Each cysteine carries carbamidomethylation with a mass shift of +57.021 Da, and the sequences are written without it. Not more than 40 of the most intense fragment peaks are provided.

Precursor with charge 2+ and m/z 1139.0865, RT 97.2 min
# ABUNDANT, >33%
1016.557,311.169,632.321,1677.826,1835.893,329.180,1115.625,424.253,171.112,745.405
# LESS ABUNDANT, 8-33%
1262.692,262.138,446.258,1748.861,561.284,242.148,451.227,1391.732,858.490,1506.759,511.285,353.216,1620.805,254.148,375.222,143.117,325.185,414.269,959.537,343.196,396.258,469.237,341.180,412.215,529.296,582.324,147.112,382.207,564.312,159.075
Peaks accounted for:
| m/z | ion |
|---|---|
| 147.112 | y1 |
| 262.138 | y2 |
| 375.222 | y3 |
| 446.258 | y4 |
| 561.284 | y5 |
| 632.321 | y6 |
| 745.405 | y7 |
| 858.490 | y8 |
| 959.537 | y9 |
| 1016.557 | y10 |
| 1115.625 | y11 |
| 1262.692 | y12 |
| 1391.732 | y13 |
| 1506.759 | y14 |
| 1620.805 | y15 |
| 1677.826 | y16 |
| 1748.861 | y17 |
| 1835.893 | y18 |
| 171.112 | b2 |
| 242.148 | b3 |
| 329.180 | b4 |
| 529.296 | b6 |
| 311.169 | b4-H2O |
| 424.253 | b5-H2O |
| 511.285 | b6-H2O |
| 582.324 | b7-H2O |
| 143.117 | a2 |
| 159.075 | internal AS |
ID: AVASISAGNDEFVGTLIADAIDK 0.99
Formula: C99H161N25O36; Bonds covered: 21 of 22; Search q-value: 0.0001; From protein: RuBisCO large subunit-binding protein subunit alpha, chloroplastic (AXG93_509s1240, A0A176WBB0); Protein positions: 209-231; Taxon: Marchantia polymorpha; Measured neutral mass: 2276.158 Da; Order not fixed by the main ion series: A1-V2

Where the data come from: The sample originates from Marchantia polymorpha. Sample conditions: run type: fraction series; material: thallus with rhizoids; pooled conditions: Tak-1, Tak-2, Mpfer-1, Mpmri-1; extract: strong cation exchange fractionation; fraction: SCX fraction 7. The digest was prepared with trypsin. Instrument = Q Exactive Plus; fragmentation = HCD.